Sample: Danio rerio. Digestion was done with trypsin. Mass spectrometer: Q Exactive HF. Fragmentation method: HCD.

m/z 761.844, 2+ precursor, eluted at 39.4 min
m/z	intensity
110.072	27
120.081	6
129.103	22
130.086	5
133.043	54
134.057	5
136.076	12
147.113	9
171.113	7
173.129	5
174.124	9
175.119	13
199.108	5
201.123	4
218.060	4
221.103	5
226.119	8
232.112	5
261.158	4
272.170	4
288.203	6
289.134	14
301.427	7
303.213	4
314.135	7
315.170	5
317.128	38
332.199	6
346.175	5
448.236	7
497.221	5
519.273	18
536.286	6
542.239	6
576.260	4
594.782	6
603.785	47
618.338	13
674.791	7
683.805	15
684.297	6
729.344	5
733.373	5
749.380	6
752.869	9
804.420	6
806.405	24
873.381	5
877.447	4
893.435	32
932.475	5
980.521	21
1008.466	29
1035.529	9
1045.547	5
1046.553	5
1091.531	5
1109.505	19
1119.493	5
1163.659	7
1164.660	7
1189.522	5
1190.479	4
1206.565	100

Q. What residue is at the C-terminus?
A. That is arginine (R).

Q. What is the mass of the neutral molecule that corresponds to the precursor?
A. 1521.673 Da [(m/z − 1.00728) × 2].

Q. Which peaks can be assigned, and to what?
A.
175.119 y1+
288.203 y2+
448.236 y3+
519.273 y4+
618.338 y5+
749.380 y6+
806.405 y7+
893.435 y8+
1008.466 y9+
1109.505 y10+
1206.565 y11+
603.785 y11++
683.805 y12++
317.128 b3+
1189.522 y11-NH3+
594.782 y11-H2O++
674.791 y12-H2O++
497.221 b5-H2O+
129.103 a2+
289.134 a3+
171.113 int VA
199.108 int PT
218.060 int GC[Carbamidomethyl]
314.135 int PTD
133.043 imm C(cam)

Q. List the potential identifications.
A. VGC[Carbamidomethyl]PTDSGMVAC[Carbamidomethyl]LR (confidence 99%)

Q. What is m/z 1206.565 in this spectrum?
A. m/z 1206.565 corresponds to y11+, i.e. the last 11 residues (PTDSGMVACLR), charge 1+.